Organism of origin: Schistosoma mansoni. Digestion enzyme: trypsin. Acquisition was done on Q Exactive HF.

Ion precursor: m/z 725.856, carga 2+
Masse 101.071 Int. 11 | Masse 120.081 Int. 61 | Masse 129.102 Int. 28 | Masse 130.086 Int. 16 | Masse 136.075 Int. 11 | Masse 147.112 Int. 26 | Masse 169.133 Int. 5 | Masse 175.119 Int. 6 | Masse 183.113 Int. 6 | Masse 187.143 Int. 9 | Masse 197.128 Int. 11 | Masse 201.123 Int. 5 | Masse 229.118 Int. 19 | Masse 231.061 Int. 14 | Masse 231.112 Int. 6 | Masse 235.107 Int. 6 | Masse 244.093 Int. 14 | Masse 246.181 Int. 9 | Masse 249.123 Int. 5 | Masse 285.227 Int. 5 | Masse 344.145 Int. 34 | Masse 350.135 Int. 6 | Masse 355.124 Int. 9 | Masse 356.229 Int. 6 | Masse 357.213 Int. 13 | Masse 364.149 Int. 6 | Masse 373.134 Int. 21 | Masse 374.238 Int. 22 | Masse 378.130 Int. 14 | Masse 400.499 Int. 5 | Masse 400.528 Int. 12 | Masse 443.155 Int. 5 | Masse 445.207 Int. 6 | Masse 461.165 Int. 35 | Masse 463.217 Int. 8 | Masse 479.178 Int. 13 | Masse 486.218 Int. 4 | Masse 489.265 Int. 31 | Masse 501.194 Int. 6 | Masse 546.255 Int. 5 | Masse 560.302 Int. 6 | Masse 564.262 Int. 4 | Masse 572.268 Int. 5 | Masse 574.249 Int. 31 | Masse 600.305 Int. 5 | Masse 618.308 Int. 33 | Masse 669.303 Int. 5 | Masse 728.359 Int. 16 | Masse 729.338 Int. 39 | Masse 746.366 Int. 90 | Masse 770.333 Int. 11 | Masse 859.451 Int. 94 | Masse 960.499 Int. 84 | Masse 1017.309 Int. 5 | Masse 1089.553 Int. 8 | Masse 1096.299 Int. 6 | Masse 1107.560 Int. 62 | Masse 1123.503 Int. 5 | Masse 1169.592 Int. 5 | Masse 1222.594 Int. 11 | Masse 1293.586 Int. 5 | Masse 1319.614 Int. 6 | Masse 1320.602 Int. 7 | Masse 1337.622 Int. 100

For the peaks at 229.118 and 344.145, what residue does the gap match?
A difference of 115.027 is observed; it matches aspartate (D), residue mass 115.027.

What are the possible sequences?
IDDFTIQEDQVK - 0.99

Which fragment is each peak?
y1	147.112
y2	246.181
y3	374.238
y4	489.265
y5	618.308
y6	746.366
y7	859.451
y8	960.499
y9	1107.560
y10	1222.594
y11	1337.622
b2	229.118
b3	344.145
y1-H2O	129.102
y1-NH3	130.086
y3-H2O	356.229
y3-NH3	357.213
y6-H2O	728.359
y6-NH3	729.338
y9-H2O	1089.553
y11-H2O	1319.614
y11-NH3	1320.602
b5-H2O	574.249
a2	201.123
internal DD	231.061
internal FT-H2O	231.112
internal DQ	244.093
internal FT	249.123
internal QED-H2O	355.124
internal DFT	364.149
internal QED	373.134
internal DDF	378.130
internal DDFT	479.178
internal IQED	486.218
internal QEDQ	501.194
immonium Q	101.071
immonium F	120.081

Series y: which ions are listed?
y1, y2, y3, y4, y5, y6, y7, y8, y9, y10 and y11.

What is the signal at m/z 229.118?
m/z 229.118: b2, the first 2 residues (ID), charge 1+.

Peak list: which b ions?
b2 and b3.

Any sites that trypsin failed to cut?
No.